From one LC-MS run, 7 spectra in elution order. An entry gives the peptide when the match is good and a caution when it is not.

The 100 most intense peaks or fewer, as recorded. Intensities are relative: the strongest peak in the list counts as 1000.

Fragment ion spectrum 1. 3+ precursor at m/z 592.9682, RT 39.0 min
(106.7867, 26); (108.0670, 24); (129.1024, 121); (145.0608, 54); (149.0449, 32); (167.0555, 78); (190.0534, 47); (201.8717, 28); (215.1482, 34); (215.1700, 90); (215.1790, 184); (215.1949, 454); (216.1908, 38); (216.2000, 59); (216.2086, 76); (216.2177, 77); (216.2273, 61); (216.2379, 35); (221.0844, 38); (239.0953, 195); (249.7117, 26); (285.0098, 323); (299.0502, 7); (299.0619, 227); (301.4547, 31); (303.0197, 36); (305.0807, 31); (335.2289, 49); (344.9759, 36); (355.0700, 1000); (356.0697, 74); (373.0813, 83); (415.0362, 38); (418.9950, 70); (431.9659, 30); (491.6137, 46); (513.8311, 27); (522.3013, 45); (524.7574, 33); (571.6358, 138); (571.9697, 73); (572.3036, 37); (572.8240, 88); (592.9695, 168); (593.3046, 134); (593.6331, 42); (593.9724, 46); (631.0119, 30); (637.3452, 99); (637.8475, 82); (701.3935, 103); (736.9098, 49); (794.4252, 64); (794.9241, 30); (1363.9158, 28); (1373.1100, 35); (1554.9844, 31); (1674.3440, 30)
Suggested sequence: [+42.0106]-M[+15.9949]DAKETSATDLKRPR [probable]
Matched intensity: 24% | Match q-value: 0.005
Assignments:
ion	m/z
b1	190.0534
b2	305.0807
y5++	335.2289
y13+++	491.6137
y9++	522.3013
prec-CH4SO+++	571.6358
prec-CH4SO+++ iso1	571.9697
prec-CH4SO+++ iso2	572.3036
y10++	572.8240
prec+++	592.9695
prec+++ iso1	593.3046
y11++	637.3452
y11++ iso1	637.8475
y12++	701.3935
y13++	736.9098
y14++	794.4252
y14++ iso1	794.9241

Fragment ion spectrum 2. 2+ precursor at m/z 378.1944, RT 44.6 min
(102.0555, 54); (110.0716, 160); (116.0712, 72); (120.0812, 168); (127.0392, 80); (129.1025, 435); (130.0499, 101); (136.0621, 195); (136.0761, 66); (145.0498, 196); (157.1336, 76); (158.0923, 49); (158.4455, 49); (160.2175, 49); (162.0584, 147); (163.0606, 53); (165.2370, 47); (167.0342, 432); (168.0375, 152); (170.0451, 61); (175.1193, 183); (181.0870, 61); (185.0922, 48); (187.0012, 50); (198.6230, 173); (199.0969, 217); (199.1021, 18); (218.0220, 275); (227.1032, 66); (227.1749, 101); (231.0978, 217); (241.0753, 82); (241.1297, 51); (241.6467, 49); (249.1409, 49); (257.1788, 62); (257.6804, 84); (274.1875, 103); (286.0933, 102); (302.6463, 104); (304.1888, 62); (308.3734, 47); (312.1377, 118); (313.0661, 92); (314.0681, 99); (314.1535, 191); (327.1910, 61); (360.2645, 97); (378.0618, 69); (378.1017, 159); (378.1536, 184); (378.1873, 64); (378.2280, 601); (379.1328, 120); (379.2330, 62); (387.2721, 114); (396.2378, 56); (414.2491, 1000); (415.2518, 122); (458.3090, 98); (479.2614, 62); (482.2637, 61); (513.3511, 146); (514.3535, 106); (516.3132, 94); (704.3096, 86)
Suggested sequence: no reliable match

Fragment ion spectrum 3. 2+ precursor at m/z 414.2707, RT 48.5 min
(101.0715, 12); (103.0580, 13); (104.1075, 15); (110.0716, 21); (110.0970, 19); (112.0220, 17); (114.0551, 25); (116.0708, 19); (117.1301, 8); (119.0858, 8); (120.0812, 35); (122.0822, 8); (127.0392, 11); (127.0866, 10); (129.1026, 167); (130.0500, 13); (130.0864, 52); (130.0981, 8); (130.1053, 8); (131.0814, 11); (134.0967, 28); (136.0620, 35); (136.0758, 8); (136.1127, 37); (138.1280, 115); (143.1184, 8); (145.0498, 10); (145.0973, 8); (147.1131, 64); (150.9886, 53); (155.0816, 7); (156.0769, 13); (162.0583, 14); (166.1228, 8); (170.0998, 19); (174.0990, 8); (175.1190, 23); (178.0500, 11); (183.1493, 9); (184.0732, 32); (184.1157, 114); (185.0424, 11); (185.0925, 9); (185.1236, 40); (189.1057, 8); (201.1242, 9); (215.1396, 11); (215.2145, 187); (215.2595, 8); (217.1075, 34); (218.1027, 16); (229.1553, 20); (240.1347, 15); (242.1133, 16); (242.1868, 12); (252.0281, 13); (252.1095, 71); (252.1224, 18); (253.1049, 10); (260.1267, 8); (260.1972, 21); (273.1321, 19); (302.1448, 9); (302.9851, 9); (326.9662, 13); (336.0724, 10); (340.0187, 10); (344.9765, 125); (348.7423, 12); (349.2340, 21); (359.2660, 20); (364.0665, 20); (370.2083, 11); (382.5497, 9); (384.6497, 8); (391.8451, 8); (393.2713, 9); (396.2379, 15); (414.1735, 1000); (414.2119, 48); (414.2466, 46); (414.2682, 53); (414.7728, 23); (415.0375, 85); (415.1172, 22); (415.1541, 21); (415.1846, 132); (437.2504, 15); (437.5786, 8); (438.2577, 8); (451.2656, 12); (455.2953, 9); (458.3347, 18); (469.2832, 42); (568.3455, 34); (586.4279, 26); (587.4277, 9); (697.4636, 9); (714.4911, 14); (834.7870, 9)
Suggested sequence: [+42.0106]-AQKVVLK [probable]
Matched intensity: 17% | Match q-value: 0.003
Assignments:
ion	m/z
imm(Q)	101.0715
b1	114.0551
y1-H2O	129.1026
y1-NH3	130.0864
y1	147.1131
b2	242.1133
y2-H2O	242.1868
y2	260.1972
y6-NH3++	349.2340
y3	359.2660
b3	370.2083
prec++	414.2682
prec++ iso1	414.7728
b4-H2O	451.2656
y4	458.3347
b5	568.3455
y5	586.4279
y5 iso1	587.4277
y6-NH3	697.4636
y6	714.4911

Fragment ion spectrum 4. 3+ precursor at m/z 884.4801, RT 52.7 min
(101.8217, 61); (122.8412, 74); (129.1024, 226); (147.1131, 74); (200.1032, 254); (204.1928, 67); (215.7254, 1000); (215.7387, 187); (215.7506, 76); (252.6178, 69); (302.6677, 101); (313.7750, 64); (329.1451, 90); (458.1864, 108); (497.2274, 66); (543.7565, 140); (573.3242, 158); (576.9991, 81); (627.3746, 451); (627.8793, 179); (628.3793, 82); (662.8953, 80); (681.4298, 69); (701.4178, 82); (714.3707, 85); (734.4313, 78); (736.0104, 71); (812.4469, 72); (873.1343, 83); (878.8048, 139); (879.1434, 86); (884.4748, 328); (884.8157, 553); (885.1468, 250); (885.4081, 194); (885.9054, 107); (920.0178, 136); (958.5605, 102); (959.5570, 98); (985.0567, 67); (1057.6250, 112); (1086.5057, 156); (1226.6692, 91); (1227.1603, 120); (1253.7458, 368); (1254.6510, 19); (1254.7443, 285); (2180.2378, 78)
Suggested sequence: AQEEVQKSADVAAAPVVKEKPITDK [secure]
Matched intensity: 65% | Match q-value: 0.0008
Assignments:
ion	m/z
y1-H2O	129.1024
y1	147.1131
b2	200.1032
b3	329.1451
b4	458.1864
b10++	543.7565
y5	573.3242
y11++	627.3746
y11++ iso1	627.8793
y11++ iso2	628.3793
y12++	662.8953
internal PVVKEK	681.4298
y6	701.4178
y7-H2O	812.4469
prec-NH3+++	878.8048
prec-NH3+++ iso1	879.1434
prec+++	884.4748
prec+++ iso1	884.8157
prec+++ iso2	885.1468
y18++	920.0178
y8	958.5605
y8 iso1	959.5570
y9	1057.6250
b10	1086.5057
y23++	1226.6692
y23++ iso1	1227.1603
y11	1253.7458
y11 iso1	1254.7443

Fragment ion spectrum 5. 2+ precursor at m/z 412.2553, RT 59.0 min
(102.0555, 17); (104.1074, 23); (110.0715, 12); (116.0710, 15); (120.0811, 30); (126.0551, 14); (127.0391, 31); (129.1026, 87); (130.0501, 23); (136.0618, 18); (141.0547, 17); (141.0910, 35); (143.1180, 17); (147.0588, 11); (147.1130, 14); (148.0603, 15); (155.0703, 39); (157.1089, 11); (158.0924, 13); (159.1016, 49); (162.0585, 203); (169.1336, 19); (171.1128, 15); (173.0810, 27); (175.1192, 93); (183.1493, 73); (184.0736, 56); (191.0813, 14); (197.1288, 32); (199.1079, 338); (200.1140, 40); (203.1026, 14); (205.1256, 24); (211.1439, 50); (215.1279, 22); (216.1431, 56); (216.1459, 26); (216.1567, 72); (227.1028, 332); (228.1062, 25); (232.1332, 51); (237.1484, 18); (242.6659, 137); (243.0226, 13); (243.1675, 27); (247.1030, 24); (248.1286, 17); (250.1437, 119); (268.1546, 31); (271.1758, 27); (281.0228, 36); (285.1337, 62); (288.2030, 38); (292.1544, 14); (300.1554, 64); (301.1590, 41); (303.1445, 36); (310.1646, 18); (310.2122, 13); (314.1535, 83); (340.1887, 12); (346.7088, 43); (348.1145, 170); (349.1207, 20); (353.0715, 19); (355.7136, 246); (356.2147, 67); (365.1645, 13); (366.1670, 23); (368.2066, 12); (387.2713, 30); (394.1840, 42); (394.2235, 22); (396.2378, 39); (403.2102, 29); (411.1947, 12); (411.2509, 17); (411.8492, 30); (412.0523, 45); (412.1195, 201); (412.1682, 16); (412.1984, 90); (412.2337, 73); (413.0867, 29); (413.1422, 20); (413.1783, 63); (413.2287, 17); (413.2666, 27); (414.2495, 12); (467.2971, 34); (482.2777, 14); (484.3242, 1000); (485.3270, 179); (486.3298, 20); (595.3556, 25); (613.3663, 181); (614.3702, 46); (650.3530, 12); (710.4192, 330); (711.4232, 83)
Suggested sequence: LPEPVIR [uncertain]; alternatively IPEPVIR [uncertain]
Assignments for the first candidate:
ion	m/z
imm(E)	102.0555
y1-H2O	157.1089
y1-NH3	158.0924
internal PV-CO	169.1336
y1	175.1192
a2	183.1493
internal PV	197.1288
internal PE-CO	199.1079
b2	211.1439
internal PE	227.1028
internal PE iso1	228.1062
y4++	242.6659
y4++ iso1	243.1675
y2-NH3	271.1758
y2	288.2030
internal PVI	310.2122
b3	340.1887
y6-H2O++	346.7088
y6++	355.7136
y6++ iso1	356.2147
y3	387.2713
y4-NH3	467.2971
y4	484.3242
y4 iso1	485.3270
y4 iso2	486.3298
y5-H2O	595.3556
y5	613.3663
y5 iso1	614.3702
y6	710.4192
y6 iso1	711.4232

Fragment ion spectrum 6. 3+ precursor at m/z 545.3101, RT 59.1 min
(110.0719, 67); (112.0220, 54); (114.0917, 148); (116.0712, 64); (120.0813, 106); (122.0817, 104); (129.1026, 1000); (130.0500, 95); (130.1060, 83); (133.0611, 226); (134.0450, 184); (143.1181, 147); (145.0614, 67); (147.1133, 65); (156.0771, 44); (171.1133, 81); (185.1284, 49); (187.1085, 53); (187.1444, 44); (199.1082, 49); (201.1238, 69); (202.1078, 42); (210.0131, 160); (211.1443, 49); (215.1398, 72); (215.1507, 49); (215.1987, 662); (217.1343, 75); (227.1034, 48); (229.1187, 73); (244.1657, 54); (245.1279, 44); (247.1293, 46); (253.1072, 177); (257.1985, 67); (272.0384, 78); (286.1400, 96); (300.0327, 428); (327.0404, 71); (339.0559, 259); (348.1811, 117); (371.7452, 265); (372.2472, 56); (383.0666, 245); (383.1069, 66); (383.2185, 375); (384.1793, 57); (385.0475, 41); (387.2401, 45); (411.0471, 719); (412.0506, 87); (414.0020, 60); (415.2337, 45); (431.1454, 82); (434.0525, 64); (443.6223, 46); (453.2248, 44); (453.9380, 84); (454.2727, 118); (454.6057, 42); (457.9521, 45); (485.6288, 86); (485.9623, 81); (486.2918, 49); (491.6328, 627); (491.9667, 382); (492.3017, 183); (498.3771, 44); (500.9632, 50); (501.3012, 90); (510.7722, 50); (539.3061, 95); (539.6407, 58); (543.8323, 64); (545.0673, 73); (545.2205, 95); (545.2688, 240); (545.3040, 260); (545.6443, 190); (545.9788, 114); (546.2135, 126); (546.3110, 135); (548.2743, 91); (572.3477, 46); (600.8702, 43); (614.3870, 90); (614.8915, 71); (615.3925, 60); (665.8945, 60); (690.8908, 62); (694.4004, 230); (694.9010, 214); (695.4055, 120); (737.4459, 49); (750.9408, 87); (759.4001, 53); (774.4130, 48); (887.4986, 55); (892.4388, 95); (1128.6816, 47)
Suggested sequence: no reliable match

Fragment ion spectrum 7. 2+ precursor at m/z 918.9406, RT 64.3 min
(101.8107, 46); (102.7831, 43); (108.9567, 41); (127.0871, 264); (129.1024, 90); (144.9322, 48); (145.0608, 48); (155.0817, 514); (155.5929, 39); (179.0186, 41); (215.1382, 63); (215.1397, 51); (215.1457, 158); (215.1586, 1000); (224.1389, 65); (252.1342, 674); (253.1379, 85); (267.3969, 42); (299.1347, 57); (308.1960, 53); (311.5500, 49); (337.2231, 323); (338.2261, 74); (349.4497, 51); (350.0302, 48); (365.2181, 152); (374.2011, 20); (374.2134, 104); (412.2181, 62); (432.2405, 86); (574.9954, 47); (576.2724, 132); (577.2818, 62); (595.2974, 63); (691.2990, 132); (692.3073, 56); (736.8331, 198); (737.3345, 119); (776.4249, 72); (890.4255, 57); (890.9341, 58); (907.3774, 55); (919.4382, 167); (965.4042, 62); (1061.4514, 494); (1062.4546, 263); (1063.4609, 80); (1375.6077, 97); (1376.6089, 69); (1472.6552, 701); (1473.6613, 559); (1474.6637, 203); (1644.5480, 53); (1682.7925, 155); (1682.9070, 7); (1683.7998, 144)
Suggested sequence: unidentified

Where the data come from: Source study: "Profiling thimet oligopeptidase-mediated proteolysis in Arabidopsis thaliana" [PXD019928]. This one is from Arabidopsis thaliana. Leaves ground in liquid N2, extracted with 10% TCA in acetone; peptides isolated by SCX SPE, desalted on C18; nanoLC on HSS T3 C18, 5-40% acetonitrile gradient; Q Exactive HF-X positive mode, top-20 DDA HCD. Conditions of this sample: strain: Col-0; material: leaf (rosette); genotype: wild type; time: 6 weeks; extract: TCA/acetone extract, SCX peptide enrichment. The enzyme used for digestion was trypsin. Instrument of acquisition: Q Exactive HF-X.